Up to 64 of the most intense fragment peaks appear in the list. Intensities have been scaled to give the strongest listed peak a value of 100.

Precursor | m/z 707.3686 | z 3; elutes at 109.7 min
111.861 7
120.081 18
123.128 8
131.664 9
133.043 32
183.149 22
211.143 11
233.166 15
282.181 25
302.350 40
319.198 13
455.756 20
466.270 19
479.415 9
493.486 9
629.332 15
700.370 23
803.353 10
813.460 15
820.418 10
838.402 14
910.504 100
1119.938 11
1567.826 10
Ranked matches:
- LFNASFSALC(+57.02)VPLAYFTAK - 0.90
Chemical formula: C101H150N22O26S
Monoisotopic mass: 2119.0812 Da
Precursor error: +1.3 ppm
Explained intensity: 73%
Bonds covered: 7 of 18
Source protein: Dolichyl-phosphate-mannose--protein mannosyltransferase 2 (PMT2, P31382)
Taxon: Saccharomyces cerevisiae
Neutral mass: 2119.084 Da
Order not fixed by the main ion series: L1-A8, L9-V11, T17-K19
Peak annotations: y3 319.198 | y4 466.270 | y5 629.332 | y6 700.370 | y7 813.460 | y8 910.504 | y8^2 455.756 | b8 838.402 | a2 233.166 | internal PL-28 183.149 | internal PL 211.143 | internal PLA 282.181 | imm. F 120.081 | imm. C(cam) 133.043

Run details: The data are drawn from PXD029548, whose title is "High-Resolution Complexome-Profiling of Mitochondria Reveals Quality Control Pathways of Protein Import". Sample organism: Saccharomyces cerevisiae. Sample conditions: material: isolated mitochondria; extract: digitonin-solubilised protein complexes, blue native gel slice; fraction: gel slice 113. Digestion of the proteins employed trypsin. Analysis was carried out on Orbitrap Exploris 480.